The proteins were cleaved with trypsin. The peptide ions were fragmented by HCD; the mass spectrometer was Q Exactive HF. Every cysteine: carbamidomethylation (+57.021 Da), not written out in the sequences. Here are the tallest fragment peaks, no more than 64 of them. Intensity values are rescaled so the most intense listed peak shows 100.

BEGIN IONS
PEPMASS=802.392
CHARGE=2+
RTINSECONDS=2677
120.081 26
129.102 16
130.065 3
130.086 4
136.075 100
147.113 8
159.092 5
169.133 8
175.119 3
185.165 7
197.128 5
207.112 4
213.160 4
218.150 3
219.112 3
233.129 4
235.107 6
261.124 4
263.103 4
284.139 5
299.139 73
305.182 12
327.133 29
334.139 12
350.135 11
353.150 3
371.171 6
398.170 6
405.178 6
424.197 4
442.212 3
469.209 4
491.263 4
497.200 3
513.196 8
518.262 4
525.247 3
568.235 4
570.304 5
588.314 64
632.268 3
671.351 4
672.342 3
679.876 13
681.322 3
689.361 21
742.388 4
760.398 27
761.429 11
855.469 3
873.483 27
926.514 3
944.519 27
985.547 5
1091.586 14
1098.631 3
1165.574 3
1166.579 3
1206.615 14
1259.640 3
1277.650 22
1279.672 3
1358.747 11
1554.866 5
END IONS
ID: YYADFALATPWSAK
Conf.: 99%
Next best: none
Modifications: none
Explained intensity: 82%
Cleavages seen: 12 of 13
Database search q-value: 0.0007
Residues whose order the peaks leave open: none
Identified fragments:
- imm Y, 136.075
- a2, 299.139
- y5, 588.314
- b2, 327.133
- y9, 944.519
- y7, 760.398
- y8, 873.483
- imm F, 120.081
- y12, 1277.650
- y6, 689.361
- y1-H2O, 129.102
- y10, 1091.586
- y11, 1206.615
- y3, 305.182
- internal-ADF, 334.139
- internal-YAD, 350.135
- y1, 147.113
- b4, 513.196
- internal-YA, 235.107
- b3, 398.170
- internal-ADFA, 405.178
- internal-PWS, 371.171
- internal-PW, 284.139
- y5-H2O, 570.304
- imm W, 159.092
- y4, 491.263
- y1-NH3, 130.086
- y7-H2O, 742.388
- y6-H2O, 671.351
- internal-DF, 263.103
- internal-YA-CO, 207.112
- y9-H2O, 926.514
- internal-YADF, 497.200
- internal-FA, 219.112
- y12-H2O, 1259.640
- y8-H2O, 855.469
- y2, 218.150